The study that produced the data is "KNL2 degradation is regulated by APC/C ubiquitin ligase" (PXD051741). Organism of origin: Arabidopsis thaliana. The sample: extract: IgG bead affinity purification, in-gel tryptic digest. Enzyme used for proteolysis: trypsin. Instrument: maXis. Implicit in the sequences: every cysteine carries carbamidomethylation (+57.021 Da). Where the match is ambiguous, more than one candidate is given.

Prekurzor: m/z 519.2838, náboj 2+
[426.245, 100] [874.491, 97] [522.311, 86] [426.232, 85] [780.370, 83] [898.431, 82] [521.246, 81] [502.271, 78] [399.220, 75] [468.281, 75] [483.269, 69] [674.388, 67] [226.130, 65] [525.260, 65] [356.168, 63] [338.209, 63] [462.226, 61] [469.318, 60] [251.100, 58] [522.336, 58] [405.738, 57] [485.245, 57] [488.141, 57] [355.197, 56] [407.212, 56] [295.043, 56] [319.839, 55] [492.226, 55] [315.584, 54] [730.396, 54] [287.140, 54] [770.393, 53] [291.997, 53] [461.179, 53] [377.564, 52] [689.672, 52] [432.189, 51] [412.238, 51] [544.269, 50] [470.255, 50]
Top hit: YSISLGLER
How sure: 90%
Mass error: -2.2 ppm; Matched intensity: 11%; Species: Arabidopsis thaliana; Order not shown by the fragments: S4-R9
Fragment matches:
[426.245, 100](?) [874.491, 97](y8) [522.311, 86](?) [426.232, 85](?) [780.370, 83](?) [898.431, 82](?) [521.246, 81](?) [502.271, 78](?) [399.220, 75](?) [468.281, 75](?) [483.269, 69](?) [674.388, 67](y6) [226.130, 65](?) [525.260, 65](?) [356.168, 63](?) [338.209, 63](?) [462.226, 61](?) [469.318, 60](?) [251.100, 58](b2) [522.336, 58](?) [405.738, 57](?) [485.245, 57](?) [488.141, 57](?) [355.197, 56](?) [407.212, 56](?) [295.043, 56](?) [319.839, 55](?) [492.226, 55](?) [315.584, 54](?) [730.396, 54](?) [287.140, 54](y2-NH3) [770.393, 53](?) [291.997, 53](?) [461.179, 53](?) [377.564, 52](?) [689.672, 52](?) [432.189, 51](?) [412.238, 51](?) [544.269, 50](?) [470.255, 50](?)